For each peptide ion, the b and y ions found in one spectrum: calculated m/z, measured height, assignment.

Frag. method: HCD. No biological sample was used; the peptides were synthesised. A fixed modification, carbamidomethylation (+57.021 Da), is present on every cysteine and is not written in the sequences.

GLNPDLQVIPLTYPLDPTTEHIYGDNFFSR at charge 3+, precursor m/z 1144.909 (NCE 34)
171.113/18.6 <b2>
175.119/46.8 <y1>
285.156/24.0 <b3>
409.219/24.4 <y3>
497.235/16.6 <b5>
610.320/12.0 <b6>
670.331/44.3 <y5>
738.378/12.9 <b7>
793.865/11.2 <y13²⁺>
837.446/15.9 <b8>
842.379/53.9 <y7>
842.392/53.9 <y14²⁺>
1004.974/40.4 <y17²⁺>
1005.442/100.0 <y8>
1086.505/20.4 <y18²⁺>
1118.526/42.8 <y9>
1137.029/20.3 <y19²⁺>
1242.098/20.4 <y21²⁺>
1255.585/22.0 <y10>
1298.640/12.6 <y22²⁺>
1384.628/19.2 <y11>
1683.776/92.9 <y14>

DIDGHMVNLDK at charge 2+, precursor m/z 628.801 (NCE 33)
147.113/100.0 <y1>
229.118/55.6 <b2>
262.140/98.0 <y2>
344.145/11.5 <b3>
375.224/27.2 <y3>
428.721/48.9 <y7²⁺>
441.692/2.7 <b8²⁺>
457.232/36.0 <y8²⁺>
489.267/55.3 <y4>
514.745/68.5 <y9²⁺>
538.226/61.5 <b5>
571.287/17.5 <y10²⁺>
588.335/56.3 <y5>
669.266/56.3 <b6>
719.376/87.8 <y6>
768.334/52.8 <b7>
856.435/26.6 <y7>
882.377/76.8 <b8>
913.456/43.0 <y8>
995.461/21.4 <b9>
1028.483/79.4 <y9>
1110.488/22.6 <b10>

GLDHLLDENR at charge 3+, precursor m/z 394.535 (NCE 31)
171.113/29.6 <b2>
175.119/24.2 <y1>
212.103/1.2 <b4²⁺>
267.119/2.8 <y4²⁺>
268.645/0.6 <b5²⁺>
289.162/47.4 <y2>
325.187/2.5 <b6²⁺>
380.203/2.2 <y6²⁺>
418.204/51.9 <y3>
423.199/10.7 <b4>
448.733/21.8 <y7²⁺>
506.246/65.9 <y8²⁺>
533.231/100.0 <y4>
536.283/15.2 <b5>
562.788/2.7 <y9²⁺>
646.315/69.2 <y5>
649.367/5.6 <b6>
759.400/50.7 <y6>
764.394/1.2 <b7>
893.436/0.7 <b8>

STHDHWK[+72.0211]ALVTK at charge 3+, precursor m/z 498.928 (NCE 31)
147.113/100.0 <y1>
163.577/0.8 <b3²⁺>
189.087/26.1 <b2>
221.090/6.0 <b4²⁺>
230.660/1.0 <y4²⁺>
248.160/42.4 <y2>
289.620/15.8 <b5²⁺>
326.146/16.9 <b3>
347.229/21.1 <y3>
441.173/8.1 <b4>
459.276/18.6 <y7²⁺>
460.313/9.9 <y4>
482.717/22.0 <b7²⁺>
518.236/54.1 <b8²⁺>
527.806/3.4 <y8²⁺>
531.350/22.8 <y5>
574.778/14.0 <b9²⁺>
578.232/12.3 <b5>
624.312/15.5 <b10²⁺>
653.849/28.6 <y10²⁺>
674.836/3.3 <b11²⁺>
731.466/14.0 <y6>
764.311/3.1 <b6>
917.545/4.2 <y7>
964.427/2.5 <b7>
1035.464/15.4 <b8>
1054.604/5.0 <y8>
1148.548/5.8 <b9>
1169.631/1.8 <y9>

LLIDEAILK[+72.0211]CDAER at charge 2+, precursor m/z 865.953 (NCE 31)
175.119/34.4 <y1>
227.175/100.0 <b2>
304.162/7.8 <y2>
340.259/6.0 <b3>
375.199/31.7 <y3>
455.286/16.6 <b4>
490.226/16.5 <y4>
584.329/4.7 <b5>
621.344/2.0 <b10²⁺>
655.366/29.7 <b6>
752.869/1.8 <y12²⁺>
768.450/12.0 <b7>
778.897/3.8 <b13²⁺>
881.534/2.8 <b8>
1276.620/1.8 <y10>
1356.708/0.5 <b11>
1427.745/0.2 <b12>
1556.788/0.3 <b13>

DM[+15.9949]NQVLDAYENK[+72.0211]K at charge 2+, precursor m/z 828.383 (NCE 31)
147.113/52.7 <y1>
263.070/79.2 <b2>
347.229/16.1 <y2>
377.113/23.2 <b3>
461.272/27.7 <y3>
505.171/68.5 <b4>
590.314/57.7 <y4>
604.240/31.1 <b5>
717.324/6.5 <b6>
753.378/24.9 <y5>
824.415/52.0 <y6>
903.388/1.1 <b8>
939.442/70.6 <y7>
1052.526/100.0 <y8>
1151.594/41.7 <y9>
1279.653/11.5 <y10>
1393.696/16.1 <y11>

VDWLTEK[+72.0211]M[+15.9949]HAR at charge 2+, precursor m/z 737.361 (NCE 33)
175.119/40.4 <y1>
215.103/12.2 <b2>
246.156/16.3 <y2>
383.215/15.8 <y3>
401.182/51.4 <b3>
480.732/6.8 <y7²⁺>
514.266/7.9 <b4>
530.250/15.4 <y4>
537.274/11.5 <y8²⁺>
615.314/3.1 <b5>
630.314/15.6 <y9²⁺>
687.827/6.1 <y10²⁺>
730.366/20.1 <y5>
859.409/23.5 <y6>
960.457/100.0 <y7>
1073.541/33.4 <y8>
1259.620/6.2 <y9>

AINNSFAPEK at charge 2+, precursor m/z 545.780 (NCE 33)
147.113/30.7 <y1>
185.128/20.8 <b2>
276.155/7.5 <y2>
299.171/4.6 <b3>
373.208/100.0 <y3>
444.245/30.7 <y4>
591.314/20.9 <y5>
718.352/21.3 <b7>
792.389/23.2 <y7>
815.405/6.6 <b8>
906.432/71.1 <y8>

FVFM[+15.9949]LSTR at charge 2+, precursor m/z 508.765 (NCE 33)
175.119/53.1 <y1>
247.144/49.8 <b2>
276.167/4.7 <y2>
363.199/29.1 <y3>
385.697/15.5 <y6²⁺>
394.213/6.8 <b3>
476.283/69.7 <y4>
623.318/37.4 <y5>
770.387/100.0 <y6>
869.455/13.1 <y7>